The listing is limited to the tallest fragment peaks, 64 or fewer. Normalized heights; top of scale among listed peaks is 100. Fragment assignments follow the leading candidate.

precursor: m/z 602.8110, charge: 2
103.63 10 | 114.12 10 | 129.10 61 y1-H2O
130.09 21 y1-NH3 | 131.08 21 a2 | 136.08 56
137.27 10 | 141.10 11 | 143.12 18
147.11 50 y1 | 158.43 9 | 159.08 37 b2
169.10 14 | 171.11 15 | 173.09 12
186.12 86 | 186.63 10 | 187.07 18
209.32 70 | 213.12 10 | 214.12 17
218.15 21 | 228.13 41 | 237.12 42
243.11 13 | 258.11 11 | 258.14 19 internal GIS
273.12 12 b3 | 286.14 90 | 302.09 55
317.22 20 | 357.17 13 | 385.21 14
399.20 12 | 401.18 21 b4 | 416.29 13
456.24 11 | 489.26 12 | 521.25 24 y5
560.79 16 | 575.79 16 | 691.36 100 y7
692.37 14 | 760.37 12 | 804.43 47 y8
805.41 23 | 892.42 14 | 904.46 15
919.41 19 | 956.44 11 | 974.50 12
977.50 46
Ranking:
#1 SANQIGISATDK (0.99)
Matched intensity: 30%
Bonds covered: 6 of 11
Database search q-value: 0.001
Protein: Peptide ABC transporter substrate-binding protein (BSQ49_02080, A0A3S6QMC4)

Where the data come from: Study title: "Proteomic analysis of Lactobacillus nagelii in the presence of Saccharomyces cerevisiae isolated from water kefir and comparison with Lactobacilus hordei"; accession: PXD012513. Sample details: organism: Liquorilactobacillus hordei; strain: TMW 1.1822; material: whole culture cells; treatment: none (single culture); time: 10 hour; medium: water kefir medium. Digestion protease: trypsin. Data were collected with HCD fragmentation on Q Exactive HF.